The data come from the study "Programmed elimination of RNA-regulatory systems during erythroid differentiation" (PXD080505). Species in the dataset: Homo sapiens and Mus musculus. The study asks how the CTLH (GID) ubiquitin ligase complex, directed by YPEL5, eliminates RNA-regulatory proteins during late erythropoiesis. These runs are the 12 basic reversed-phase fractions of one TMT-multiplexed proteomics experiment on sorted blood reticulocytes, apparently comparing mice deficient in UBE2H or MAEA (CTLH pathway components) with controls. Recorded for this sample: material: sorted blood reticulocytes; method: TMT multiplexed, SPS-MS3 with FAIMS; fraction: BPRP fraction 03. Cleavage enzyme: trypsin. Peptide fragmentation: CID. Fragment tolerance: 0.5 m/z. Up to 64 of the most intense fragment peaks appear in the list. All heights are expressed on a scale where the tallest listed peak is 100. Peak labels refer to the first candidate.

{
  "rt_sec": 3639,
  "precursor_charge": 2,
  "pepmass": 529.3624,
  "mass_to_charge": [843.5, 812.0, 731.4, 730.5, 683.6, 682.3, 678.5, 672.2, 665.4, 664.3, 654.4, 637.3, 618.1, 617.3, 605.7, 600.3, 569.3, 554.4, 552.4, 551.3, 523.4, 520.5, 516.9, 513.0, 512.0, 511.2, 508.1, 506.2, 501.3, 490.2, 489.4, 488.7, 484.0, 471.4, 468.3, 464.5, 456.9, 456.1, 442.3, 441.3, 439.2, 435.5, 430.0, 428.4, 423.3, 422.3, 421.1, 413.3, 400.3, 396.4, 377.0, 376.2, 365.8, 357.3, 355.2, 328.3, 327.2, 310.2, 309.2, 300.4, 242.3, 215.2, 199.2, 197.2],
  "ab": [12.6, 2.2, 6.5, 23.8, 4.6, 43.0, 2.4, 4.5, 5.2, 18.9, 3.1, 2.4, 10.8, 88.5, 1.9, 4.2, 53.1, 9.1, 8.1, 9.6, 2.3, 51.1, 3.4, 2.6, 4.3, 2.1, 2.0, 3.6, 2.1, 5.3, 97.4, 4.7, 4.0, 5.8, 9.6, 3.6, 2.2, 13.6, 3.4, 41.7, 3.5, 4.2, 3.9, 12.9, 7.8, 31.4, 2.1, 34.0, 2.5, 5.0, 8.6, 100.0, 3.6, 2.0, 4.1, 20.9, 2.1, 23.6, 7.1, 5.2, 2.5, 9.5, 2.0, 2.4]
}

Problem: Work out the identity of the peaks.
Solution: 376.2 is y1, 489.4 is y2, 617.3 is y3, 730.5 is y4, 843.5 is y5, 422.3 is y5^2+, 215.2 is b2, 328.3 is b3, 441.3 is b4, 569.3 is b5, 682.3 is b6, 471.4 is y2-18, 600.3 is y3-17, 197.2 is b2-18, 310.2 is b3-18, 551.3 is b5-18, 664.3 is b6-18, 520.5 is precursor-18^2+, 442.3 is b4 isotope, 731.4 is y4 isotope

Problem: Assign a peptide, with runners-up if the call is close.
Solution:
#1 LTLLQLK[TMT6plex] (high, 99%)

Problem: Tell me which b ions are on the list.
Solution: b2, b3, b4, b5 and b6.

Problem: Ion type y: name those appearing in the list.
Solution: y1, y2, y3, y4 and y5.

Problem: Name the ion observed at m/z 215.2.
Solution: The ion b2 gives the peak at m/z 215.2; it corresponds to the first 2 residues (LT), charge 1+.

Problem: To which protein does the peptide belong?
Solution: Putative phospholipase B-like 2 (PLBD2, Q8NHP8, Homo sapiens), residues 184 to 190 (shared; other genes: 1).